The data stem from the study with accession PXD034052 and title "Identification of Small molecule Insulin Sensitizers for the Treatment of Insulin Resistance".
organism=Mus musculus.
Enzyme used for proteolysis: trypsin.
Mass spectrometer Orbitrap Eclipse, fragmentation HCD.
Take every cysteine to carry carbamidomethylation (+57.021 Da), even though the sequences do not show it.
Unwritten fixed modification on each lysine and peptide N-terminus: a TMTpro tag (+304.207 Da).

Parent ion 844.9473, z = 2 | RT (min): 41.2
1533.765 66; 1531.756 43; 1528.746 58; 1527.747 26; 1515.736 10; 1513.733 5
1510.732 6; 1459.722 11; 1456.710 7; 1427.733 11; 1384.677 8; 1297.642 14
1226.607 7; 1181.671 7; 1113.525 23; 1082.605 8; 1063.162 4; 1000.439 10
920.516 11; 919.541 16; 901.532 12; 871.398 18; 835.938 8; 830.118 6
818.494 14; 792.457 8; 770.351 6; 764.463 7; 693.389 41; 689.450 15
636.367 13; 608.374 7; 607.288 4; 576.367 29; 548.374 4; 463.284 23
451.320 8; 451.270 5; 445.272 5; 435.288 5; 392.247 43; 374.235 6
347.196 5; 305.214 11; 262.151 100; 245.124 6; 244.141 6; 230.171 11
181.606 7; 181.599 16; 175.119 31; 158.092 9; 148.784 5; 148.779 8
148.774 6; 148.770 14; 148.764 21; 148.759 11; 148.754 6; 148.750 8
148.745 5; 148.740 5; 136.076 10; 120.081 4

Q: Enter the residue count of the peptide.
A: Its length is 12 residues.

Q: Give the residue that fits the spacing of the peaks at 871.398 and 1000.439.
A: A residue mass of 129.043, that of glutamate (E), matches the observed gap of 129.041.

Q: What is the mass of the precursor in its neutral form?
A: 1687.880 Da. Working: subtract the proton mass 1.00728 from the m/z, then multiply by 2.

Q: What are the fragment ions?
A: 175.119 -> y_1 +R, 262.151 -> y_2 +S, 607.288 -> y_5 +VMD, 770.351 -> y_6 +Y, 871.398 -> y_7 +T, 1000.439 -> y_8 +E, 1113.525 -> y_9 +I, 1226.607 -> y_10 +I, 1297.642 -> y_11 +A, 392.247 -> b_1 +S, 463.284 -> b_2 +A, 576.367 -> b_3 +I, 689.450 -> b_4 +I, 818.494 -> b_5 +E, 919.541 -> b_6 +T, 1082.605 -> b_7 +Y, 1181.671 -> b_8 +V, 1427.733 -> b_10 +MD, 158.092 -> y_1-NH3, 244.141 -> y_2-H2O, 245.124 -> y_2-NH3, 445.272 -> b_2-H2O, 901.532 -> b_6-H2O, 435.288 -> a_2, 548.374 -> a_3, 835.938 -> precursor-H2O 2+, 136.076 -> immonium Y, 305.214 -> cleaved tag

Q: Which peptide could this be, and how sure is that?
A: SAIIETYVMDSR (0.99)

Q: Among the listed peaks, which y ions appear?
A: y1, y2, y5, y6, y7, y8, y9, y10 and y11.

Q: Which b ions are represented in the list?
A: b1, b2, b3, b4, b5, b6, b7, b8 and b10.